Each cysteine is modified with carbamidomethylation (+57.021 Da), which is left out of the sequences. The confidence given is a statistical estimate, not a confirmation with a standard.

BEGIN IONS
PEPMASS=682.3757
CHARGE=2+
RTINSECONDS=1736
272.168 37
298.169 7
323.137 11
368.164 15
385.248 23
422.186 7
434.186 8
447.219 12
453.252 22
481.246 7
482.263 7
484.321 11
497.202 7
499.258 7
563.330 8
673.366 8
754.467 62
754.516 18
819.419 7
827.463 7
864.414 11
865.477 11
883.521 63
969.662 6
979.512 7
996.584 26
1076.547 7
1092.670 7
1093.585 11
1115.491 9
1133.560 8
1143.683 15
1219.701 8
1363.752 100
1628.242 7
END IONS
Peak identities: 272.168 [y2], 385.248 [y3], 484.321 [y4], 754.467 [y7], 996.584 [y9], 368.164 [b3], 481.246 [b4], 865.477 [y8-H2O], 563.330 [y10-H2O 2+], 453.252 [a4], 673.366 [precursor-H2O 2+]
Sequences that fit:
* YGFIEGNVVIPR | firm
PTMs: none | Elemental formula: C64H98N16O17 | Precursor mass error: +5.3 ppm | Explained intensity: 39% | Bond coverage: 6 of 11 | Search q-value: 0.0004 | Protein: CD44 antigen (Cd44, P15379) | Taxon: Mus musculus | Neutral mass: 1362.737 Da | Order not fixed by the main ion series: Y1-F3, G6-V8, P11-R12

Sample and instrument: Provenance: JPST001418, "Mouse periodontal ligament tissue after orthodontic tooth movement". Material from Mus musculus was analysed. Recorded for this sample: strain: C57BL/6J; material: periodontal ligament, mesial side (compression); treatment: orthodontic tooth movement (Ni-Ti coil spring, 25 gf); time: 14 days. Proteins were subjected to digestion with trypsin. Spectrometer: TripleTOF 5600.